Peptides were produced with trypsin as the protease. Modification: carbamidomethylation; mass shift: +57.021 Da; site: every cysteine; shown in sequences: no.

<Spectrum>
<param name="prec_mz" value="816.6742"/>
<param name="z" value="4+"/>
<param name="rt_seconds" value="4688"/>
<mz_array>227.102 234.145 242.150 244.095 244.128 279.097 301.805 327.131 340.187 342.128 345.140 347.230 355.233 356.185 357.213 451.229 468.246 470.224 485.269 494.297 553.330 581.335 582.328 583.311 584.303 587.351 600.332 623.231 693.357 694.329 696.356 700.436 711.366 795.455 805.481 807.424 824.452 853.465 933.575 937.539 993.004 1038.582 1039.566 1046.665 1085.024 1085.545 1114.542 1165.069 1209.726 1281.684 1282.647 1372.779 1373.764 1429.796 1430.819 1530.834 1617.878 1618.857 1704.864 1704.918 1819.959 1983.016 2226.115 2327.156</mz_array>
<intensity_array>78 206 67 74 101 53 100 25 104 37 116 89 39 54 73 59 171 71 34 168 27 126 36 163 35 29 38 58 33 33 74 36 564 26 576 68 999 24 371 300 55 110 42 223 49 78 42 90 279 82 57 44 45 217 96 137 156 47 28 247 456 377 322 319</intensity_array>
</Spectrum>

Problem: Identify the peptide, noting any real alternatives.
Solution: KDPELQLITGGEYDSSTGYYIKPTIFLSK
Reliability: 0.99

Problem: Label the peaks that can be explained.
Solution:
234.15 y2+
347.23 y3+
494.30 y4+
805.48 y7+
933.58 y8+
1046.67 y9+
1209.73 y10+
1372.78 y11+
1429.80 y12+
1530.83 y13+
1617.88 y14+
1704.92 y15+
1819.96 y16+
1983.02 y17+
1085.02 y19++
2226.12 y20+
2327.16 y21+
244.13 b2+
470.22 b4+
583.31 b5+
711.37 b6+
356.19 b6++
824.45 b7+
937.54 b8+
1038.58 b9+
1281.68 b12+
227.10 b2-NH3+
693.36 b6-H2O+
694.33 b6-NH3+
807.42 b7-NH3+
242.15 internal LQ
244.10 internal GGE
279.10 internal YD
327.13 internal YY
340.19 internal PEL
342.13 internal DPE
345.14 internal TGGE
355.23 internal LQL
468.25 internal PELQ

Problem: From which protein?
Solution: Multifunctional fusion protein (SMACR_02805, A0A8S9A1V2), residues 440 to 468.